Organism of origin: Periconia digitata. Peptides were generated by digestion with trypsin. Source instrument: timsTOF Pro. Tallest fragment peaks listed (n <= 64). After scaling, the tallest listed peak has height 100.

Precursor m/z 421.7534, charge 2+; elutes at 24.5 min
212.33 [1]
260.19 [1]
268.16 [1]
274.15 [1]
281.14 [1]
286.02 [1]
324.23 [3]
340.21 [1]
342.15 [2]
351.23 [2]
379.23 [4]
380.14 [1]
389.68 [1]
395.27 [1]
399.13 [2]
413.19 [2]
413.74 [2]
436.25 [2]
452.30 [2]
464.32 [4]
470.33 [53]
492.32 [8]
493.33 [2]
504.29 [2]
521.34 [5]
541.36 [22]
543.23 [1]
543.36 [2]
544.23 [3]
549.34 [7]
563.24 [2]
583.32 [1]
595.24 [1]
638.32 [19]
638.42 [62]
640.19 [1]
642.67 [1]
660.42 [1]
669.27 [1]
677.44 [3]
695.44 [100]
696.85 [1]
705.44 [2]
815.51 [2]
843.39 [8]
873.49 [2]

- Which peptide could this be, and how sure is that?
  FGPAPLIK (confidence 0.99)

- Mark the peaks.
  260.19 (y(2)) | 470.33 (y(4)) | 541.36 (y(5)) | 638.42 (y(6)) | 695.44 (y(7)) | 583.32 (b(6)) | 274.15 (a(3)) | 379.23 (int(PAPL)) | 492.32 (int(PAPLI))

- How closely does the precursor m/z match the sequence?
  Error in ppm: -16.5 (calculated m/z 421.7604).

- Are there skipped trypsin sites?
  None were missed.

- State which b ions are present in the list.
  b6.

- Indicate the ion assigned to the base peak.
  Ion y(7) is the peak at m/z 695.44: the last 7 residues (GPAPLIK), charge 1+.